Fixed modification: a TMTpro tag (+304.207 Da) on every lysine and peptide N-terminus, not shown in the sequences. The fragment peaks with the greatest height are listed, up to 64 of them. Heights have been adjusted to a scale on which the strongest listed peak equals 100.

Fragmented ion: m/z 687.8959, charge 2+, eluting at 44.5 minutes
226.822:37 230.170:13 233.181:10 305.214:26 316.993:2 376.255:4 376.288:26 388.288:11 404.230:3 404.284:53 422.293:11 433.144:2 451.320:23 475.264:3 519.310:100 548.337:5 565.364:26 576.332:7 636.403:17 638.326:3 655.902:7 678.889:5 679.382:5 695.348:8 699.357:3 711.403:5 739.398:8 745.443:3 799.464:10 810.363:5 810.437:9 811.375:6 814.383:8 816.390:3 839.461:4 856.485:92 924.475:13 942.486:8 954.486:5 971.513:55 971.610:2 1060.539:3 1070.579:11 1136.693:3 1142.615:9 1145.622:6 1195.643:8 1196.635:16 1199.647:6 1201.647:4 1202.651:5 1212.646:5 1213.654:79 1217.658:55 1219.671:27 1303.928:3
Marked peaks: 305.214: cleaved tag, 376.288: a1, 404.284: b1, 451.320: y1, 519.310: b2, 548.337: a3, 565.364: y2, 576.332: b3, 636.403: y3, 678.889: prec-H2O++, 679.382: prec-NH3++, 711.403: a4, 739.398: b4, 799.464: y4, 810.437: b5, 839.461: y5-NH3, 856.485: y5, 924.475: b6, 954.486: y6-NH3, 971.513: y6
Ranking:
1. VN[+0.9840]GYANK - confident
Chemical formula: C49[13C]14H101N11[15N]4O18; Calculated monoisotopic mass: 1373.7800 Da; Error: -2.0 ppm; Explained intensity: 56%; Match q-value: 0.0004; Measured neutral mass: 1373.777 Da

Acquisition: The proteins underwent trypsin digestion. Instrument: Orbitrap Fusion Lumos.